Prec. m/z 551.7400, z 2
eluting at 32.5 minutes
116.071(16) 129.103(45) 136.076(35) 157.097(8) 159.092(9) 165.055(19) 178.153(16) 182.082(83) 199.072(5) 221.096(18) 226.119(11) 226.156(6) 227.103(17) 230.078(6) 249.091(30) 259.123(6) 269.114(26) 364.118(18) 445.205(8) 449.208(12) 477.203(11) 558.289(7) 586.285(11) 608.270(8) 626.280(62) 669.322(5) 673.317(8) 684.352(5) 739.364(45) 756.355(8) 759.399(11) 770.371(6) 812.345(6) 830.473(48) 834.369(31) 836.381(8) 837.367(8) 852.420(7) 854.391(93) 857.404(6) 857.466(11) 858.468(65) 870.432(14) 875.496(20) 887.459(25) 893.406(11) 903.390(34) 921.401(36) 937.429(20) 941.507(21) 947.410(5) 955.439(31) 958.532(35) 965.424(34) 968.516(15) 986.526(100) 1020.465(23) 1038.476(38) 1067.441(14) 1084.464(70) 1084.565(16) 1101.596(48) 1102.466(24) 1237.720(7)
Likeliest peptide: M[Oxidation]TDIKNDSY - almost certain, 99%
Elemental formula: C45H71N11O19S
Monoisotopic mass: 1101.4648 Da
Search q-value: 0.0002
From protein: Membrane progestin receptor gamma (PAQR5, Q9NXK6)
Protein's organism: Homo sapiens
Labelled peaks:
116.071(16)[?] 129.103(45)[?] 136.076(35)[imm(Y)] 157.097(8)[?] 159.092(9)[?] 165.055(19)[?] 178.153(16)[?] 182.082(83)[y1] 199.072(5)[?] 221.096(18)[a2] 226.119(11)[?] 226.156(6)[?] 227.103(17)[?] 230.078(6)[?] 249.091(30)[b2] 259.123(6)[?] 269.114(26)[y2] 364.118(18)[b3] 445.205(8)[KNDS internal] 449.208(12)[a4] 477.203(11)[b4] 558.289(7)[?] 586.285(11)[?] 608.270(8)[y5-H2O] 626.280(62)[y5] 669.322(5)[?] 673.317(8)[?] 684.352(5)[?] 739.364(45)[y6] 756.355(8)[?] 759.399(11)[?] 770.371(6)[b7-CH4SO] 812.345(6)[?] 830.473(48)[?] 834.369(31)[b7] 836.381(8)[y7-H2O] 837.367(8)[y7-NH3] 852.420(7)[?] 854.391(93)[y7] 857.404(6)[b8-CH4SO] 857.466(11)[?] 858.468(65)[?] 870.432(14)[?] 875.496(20)[?] 887.459(25)[?] 893.406(11)[a8] 903.390(34)[b8-H2O] 921.401(36)[b8] 937.429(20)[y8-H2O] 941.507(21)[?] 947.410(5)[?] 955.439(31)[y8] 958.532(35)[?] 965.424(34)[?] 968.516(15)[?] 986.526(100)[?] 1020.465(23)[?] 1038.476(38)[?] 1067.441(14)[?] 1084.464(70)[?] 1084.565(16)[?] 1101.596(48)[?] 1102.466(24)[?] 1237.720(7)[?]

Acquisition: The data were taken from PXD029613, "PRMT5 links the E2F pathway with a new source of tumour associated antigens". The origin of the sample is Homo sapiens. Was there a digestion step? No, the peptides were measured without protease treatment. Instrument = Orbitrap Fusion Lumos.